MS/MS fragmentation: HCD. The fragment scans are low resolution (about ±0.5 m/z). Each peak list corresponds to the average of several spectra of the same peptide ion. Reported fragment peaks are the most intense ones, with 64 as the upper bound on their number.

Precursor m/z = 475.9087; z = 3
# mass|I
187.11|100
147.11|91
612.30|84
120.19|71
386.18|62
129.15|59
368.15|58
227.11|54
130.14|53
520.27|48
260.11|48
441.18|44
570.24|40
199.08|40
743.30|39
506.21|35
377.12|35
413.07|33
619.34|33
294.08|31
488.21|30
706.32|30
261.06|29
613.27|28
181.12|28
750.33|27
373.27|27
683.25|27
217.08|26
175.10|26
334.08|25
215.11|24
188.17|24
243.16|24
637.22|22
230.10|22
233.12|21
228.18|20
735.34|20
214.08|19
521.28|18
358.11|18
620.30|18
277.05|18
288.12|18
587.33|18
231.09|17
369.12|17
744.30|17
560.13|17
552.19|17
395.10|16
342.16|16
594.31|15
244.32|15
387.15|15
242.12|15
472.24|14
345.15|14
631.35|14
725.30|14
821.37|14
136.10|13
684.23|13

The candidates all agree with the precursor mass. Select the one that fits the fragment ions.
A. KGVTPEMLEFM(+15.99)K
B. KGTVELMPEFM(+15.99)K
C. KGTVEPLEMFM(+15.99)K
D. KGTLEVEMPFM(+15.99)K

Choose A, KGVTPEMLEFM(+15.99)K. b and y ion matches: 13 for A, 8 for B, 9 for C and 5 for D.

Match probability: 99%
Ions assigned: imm F = 120.19; y1-H2O = 129.15; y1 = 147.11; b5++ = 242.12; y2-NH3 = 277.05; y2 = 294.08; y5++ = 342.16; b4-H2O = 368.15; b4-H2O isotope = 369.12; b4 = 386.18; b4 isotope = 387.15; y3 = 441.18; y7++ = 472.24; y4-H2O = 552.19; y4 = 570.24; b6-H2O = 594.31; b6 = 612.30; b6 isotope = 613.27; b11-H2O++ = 631.35; y5 = 683.25; y5 isotope = 684.23; b7-H2O = 725.30; b7 = 743.30; b7 isotope = 744.30